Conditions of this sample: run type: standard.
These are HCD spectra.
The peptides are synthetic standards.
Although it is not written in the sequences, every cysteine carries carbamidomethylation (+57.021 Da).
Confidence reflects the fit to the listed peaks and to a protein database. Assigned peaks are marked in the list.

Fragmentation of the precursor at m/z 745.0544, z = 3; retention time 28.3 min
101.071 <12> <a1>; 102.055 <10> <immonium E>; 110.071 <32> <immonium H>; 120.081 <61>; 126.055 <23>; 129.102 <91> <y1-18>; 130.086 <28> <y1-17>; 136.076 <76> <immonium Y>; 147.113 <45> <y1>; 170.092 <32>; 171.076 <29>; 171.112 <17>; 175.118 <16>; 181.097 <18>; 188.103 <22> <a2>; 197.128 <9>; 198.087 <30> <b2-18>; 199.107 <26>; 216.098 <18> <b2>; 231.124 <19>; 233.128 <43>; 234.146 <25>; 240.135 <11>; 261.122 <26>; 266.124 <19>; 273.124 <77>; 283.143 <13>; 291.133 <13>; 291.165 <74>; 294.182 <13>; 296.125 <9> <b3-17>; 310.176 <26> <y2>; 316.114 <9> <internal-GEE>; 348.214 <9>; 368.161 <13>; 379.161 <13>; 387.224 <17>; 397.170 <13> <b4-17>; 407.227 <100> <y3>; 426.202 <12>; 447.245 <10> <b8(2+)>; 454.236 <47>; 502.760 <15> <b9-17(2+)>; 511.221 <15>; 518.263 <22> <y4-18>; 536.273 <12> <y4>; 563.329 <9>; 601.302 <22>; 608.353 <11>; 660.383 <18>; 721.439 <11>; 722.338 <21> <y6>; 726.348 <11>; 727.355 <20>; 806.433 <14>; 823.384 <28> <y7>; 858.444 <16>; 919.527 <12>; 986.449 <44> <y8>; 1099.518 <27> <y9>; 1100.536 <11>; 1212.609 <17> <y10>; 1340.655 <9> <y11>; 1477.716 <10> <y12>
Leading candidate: QSPTLTKHQIIYTGEEPYK
Probability correct: 0.99
Modifications: none
Elemental formula: C101H157N25O32
Precursor mass error: -0.6 ppm
Matched intensity: 47%
Cleavages seen: 12 of 18
Observed mass: 2232.141 Da
Stretches of unproven order: Q1-S2, P3-K7, G14-E15